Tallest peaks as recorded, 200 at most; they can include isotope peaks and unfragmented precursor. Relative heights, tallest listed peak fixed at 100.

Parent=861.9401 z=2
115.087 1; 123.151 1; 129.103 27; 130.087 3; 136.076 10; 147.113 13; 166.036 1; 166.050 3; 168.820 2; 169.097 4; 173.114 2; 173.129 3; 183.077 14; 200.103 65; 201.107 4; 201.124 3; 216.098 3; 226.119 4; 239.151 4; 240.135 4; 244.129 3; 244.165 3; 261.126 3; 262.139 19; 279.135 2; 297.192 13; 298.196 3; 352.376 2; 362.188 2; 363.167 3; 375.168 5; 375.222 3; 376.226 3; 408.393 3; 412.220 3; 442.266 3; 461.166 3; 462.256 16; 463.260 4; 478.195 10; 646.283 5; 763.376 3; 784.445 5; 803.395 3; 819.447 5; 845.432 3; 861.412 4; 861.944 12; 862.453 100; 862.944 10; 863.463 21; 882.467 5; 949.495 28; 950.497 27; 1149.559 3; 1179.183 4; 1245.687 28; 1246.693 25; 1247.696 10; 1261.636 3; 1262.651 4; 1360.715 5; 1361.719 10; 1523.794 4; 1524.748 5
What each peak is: 129.103 = y1-H2O, 130.087 = y1-NH3, 136.076 = imm. Y, 147.113 = y1, 169.097 = internal PA, 173.129 = internal IS-CO, 183.077 = b2-NH3, 200.103 = b2, 201.107 = b2 13C, 201.124 = internal IS, 244.129 = y2-H2O, 262.139 = y2, 297.192 = internal PAK, 298.196 = internal PAK 13C, 363.167 = b3, 375.168 = internal PNY, 375.222 = y3, 412.220 = internal DPAK, 461.166 = b4-NH3, 462.256 = y4, 463.260 = y4 13C, 478.195 = b4, 646.283 = b6, 861.944 = precursor²⁺, 949.495 = y8, 950.497 = y8 13C, 1245.687 = y11, 1246.693 = y11 13C, 1247.696 = y11 13C2, 1261.636 = b11, 1262.651 = b11 13C, 1360.715 = y12, 1523.794 = y13
Top hit: AQYDPAKPNYISLDK [very high]
Elemental formula: C78H119N19O25
Precursor mass error: +1.9 ppm
Cleavages seen: 9 of 14
Neutral mass: 1721.866 Da
Order not fixed by the main ion series: A1-Q2, P5-A6, P8-I11

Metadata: Taxonomy: Homo sapiens. Conditions of this sample: strain: HEK293T; material: cells; method: Q Exactive, data-dependent MS/MS. Enzyme used for proteolysis: trypsin. Which fragmentation method? HCD.